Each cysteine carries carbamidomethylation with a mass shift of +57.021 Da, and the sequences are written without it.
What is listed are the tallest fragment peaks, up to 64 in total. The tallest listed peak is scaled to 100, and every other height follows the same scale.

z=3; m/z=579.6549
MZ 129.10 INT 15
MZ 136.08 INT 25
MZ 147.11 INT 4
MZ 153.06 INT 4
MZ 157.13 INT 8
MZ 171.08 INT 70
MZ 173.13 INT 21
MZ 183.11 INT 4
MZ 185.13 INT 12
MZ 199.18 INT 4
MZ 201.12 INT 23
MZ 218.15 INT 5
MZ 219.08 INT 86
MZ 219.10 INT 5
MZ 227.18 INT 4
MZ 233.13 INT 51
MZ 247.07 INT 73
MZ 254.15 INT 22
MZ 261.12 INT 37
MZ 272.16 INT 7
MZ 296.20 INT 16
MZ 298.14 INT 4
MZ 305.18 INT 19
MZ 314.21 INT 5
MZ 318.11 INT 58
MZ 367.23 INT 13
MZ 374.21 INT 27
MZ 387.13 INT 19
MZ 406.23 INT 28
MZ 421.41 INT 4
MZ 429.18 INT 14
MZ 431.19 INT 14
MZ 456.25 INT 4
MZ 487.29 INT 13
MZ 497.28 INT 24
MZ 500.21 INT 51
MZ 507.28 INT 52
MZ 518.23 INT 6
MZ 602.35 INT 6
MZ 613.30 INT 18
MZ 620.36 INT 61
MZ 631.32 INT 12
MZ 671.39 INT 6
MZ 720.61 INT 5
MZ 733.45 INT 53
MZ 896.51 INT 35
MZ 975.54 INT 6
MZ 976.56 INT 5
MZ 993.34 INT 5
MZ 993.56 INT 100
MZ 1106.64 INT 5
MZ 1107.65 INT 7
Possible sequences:
- DMALSILPYLLTTSAK: 0.99
Molecular formula: C79H133N17O24S
Monoisotopic mass: 1735.9430 Da
Precursor mass error: -0.1 ppm
Share of listed intensity explained: 84%
Backbone bonds with an ion: 14 of 15
Taxon: Streptococcus mutans
Measured neutral mass: 1735.943 Da
Fragment matches:
MZ 129.10 INT 15 "y1-H2O"
MZ 136.08 INT 25 "imm(Y)"
MZ 147.11 INT 4 "y1"
MZ 153.06 INT 4 "?"
MZ 157.13 INT 8 "int AL-CO"
MZ 171.08 INT 70 "?"
MZ 173.13 INT 21 "?"
MZ 183.11 INT 4 "?"
MZ 185.13 INT 12 "int AL"
MZ 199.18 INT 4 "int IL-CO"
MZ 201.12 INT 23 "y2-NH3"
MZ 218.15 INT 5 "y2"
MZ 219.08 INT 86 "a2"
MZ 219.10 INT 5 "?"
MZ 227.18 INT 4 "int IL"
MZ 233.13 INT 51 "int PY-CO"
MZ 247.07 INT 73 "b2"
MZ 254.15 INT 22 "int ALS-H2O"
MZ 261.12 INT 37 "int PY"
MZ 272.16 INT 7 "int ALS"
MZ 296.20 INT 16 "int LSI-H2O"
MZ 298.14 INT 4 "?"
MZ 305.18 INT 19 "y3"
MZ 314.21 INT 5 "int LSI"
MZ 318.11 INT 58 "b3"
MZ 367.23 INT 13 "?"
MZ 374.21 INT 27 "int LPY"
MZ 387.13 INT 19 "?"
MZ 406.23 INT 28 "y4"
MZ 421.41 INT 4 "?"
MZ 429.18 INT 14 "?"
MZ 431.19 INT 14 "b4"
MZ 456.25 INT 4 "?"
MZ 487.29 INT 13 "int ILPY"
MZ 497.28 INT 24 "y9++"
MZ 500.21 INT 51 "b5-H2O"
MZ 507.28 INT 52 "y5"
MZ 518.23 INT 6 "b5"
MZ 602.35 INT 6 "y6-H2O"
MZ 613.30 INT 18 "b6-H2O"
MZ 620.36 INT 61 "y6"
MZ 631.32 INT 12 "b6"
MZ 671.39 INT 6 "?"
MZ 720.61 INT 5 "?"
MZ 733.45 INT 53 "y7"
MZ 896.51 INT 35 "y8"
MZ 975.54 INT 6 "y9-H2O"
MZ 976.56 INT 5 "?"
MZ 993.34 INT 5 "?"
MZ 993.56 INT 100 "y9"
MZ 1106.64 INT 5 "y10"
MZ 1107.65 INT 7 "?"

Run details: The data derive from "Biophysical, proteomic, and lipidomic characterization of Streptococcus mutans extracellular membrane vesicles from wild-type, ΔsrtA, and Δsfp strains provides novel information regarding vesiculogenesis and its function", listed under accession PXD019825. This one is from Streptococcus mutans serotype C. Bligh and Dyer protein extraction, trypsin/Lys-C digestion, nanoLC on C18 with a 260 min gradient, Q Exactive HF Orbitrap, label-free, data-dependent acquisition. The sample: material: cytoplasmic membrane; medium: Terleckyj defined medium; genotype: sfp deletion. Digestion of the proteins employed trypsin. Which instrument? Q Exactive HF.